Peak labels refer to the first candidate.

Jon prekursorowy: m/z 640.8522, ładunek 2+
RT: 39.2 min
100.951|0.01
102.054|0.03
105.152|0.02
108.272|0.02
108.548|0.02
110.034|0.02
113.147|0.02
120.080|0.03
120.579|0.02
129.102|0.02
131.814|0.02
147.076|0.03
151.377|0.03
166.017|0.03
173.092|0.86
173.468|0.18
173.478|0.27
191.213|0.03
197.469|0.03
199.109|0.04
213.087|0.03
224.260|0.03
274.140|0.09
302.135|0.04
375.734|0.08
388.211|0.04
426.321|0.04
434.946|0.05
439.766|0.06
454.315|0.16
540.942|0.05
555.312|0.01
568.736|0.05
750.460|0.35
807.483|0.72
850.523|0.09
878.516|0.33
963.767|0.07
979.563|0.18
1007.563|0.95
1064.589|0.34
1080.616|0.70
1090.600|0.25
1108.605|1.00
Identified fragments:
173.092 y2 +PG
274.140 y3 +T
454.315 b4
750.460 b8
375.734 b8++
807.483 b9 +G
878.516 b10 +A
439.766 b10++
1007.563 b11 +E
1108.605 b12 +T
1090.600 b12-H2O
426.321 a4
850.523 a10
979.563 a11
1080.616 a12
199.109 int. TP
302.135 int. AET
102.054 imm. E
Peptide: ARLLPAGAGAETPG
Match confidence: 90%
Modifications: none
Chemical formula: C55H93N17O18
Explained intensity: 80%
Organism: Homo sapiens
Neutral mass: 1279.690 Da

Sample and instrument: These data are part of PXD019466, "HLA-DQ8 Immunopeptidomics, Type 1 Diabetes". The sample was obtained from Homo sapiens. Data were acquired on peptides that had not been treated with a protease. Recorded on Orbitrap Fusion.